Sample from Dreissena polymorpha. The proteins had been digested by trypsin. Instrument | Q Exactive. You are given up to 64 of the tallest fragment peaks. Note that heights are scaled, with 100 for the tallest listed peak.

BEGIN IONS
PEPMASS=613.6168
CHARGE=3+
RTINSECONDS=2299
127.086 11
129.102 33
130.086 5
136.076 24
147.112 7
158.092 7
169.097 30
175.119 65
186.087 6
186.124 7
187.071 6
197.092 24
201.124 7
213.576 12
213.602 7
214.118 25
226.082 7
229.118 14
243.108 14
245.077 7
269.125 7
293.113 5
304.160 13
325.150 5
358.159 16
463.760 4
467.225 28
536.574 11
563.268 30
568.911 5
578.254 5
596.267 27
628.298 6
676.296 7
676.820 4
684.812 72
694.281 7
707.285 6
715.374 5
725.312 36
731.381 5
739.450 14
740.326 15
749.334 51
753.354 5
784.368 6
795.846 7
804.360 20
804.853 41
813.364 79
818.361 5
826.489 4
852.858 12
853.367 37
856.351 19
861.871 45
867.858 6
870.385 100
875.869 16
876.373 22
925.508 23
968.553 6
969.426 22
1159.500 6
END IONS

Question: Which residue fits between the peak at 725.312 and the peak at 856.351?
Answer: A gap of 131.039 fits methionine (M), residue mass 131.040.

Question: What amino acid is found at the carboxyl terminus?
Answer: It is arginine (R).

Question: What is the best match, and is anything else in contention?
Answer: VNQENERLMEEYER
Confidence: 0.99

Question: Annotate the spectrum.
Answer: 136.076 (Imm-Y) | 158.092 (y1-NH3) | 175.119 (y1) | 186.124 (a2) | 197.092 (b2-NH3) | 214.118 (b2) | 243.108 (internal NQ) | 293.113 (internal EY) | 304.160 (y2) | 325.150 (b3-NH3) | 467.225 (y3) | 563.268 (y8++) | 578.254 (y4-H2O) | 596.267 (y4) | 676.296 (y10-NH3++) | 684.812 (y10++) | 725.312 (y5) | 740.326 (y11-H2O++) | 749.334 (y11++) | 804.360 (y12-H2O++) | 804.853 (y12-NH3++) | 813.364 (y12++) | 856.351 (y6) | 861.871 (y13-NH3++) | 870.385 (y13++) | 969.426 (y7)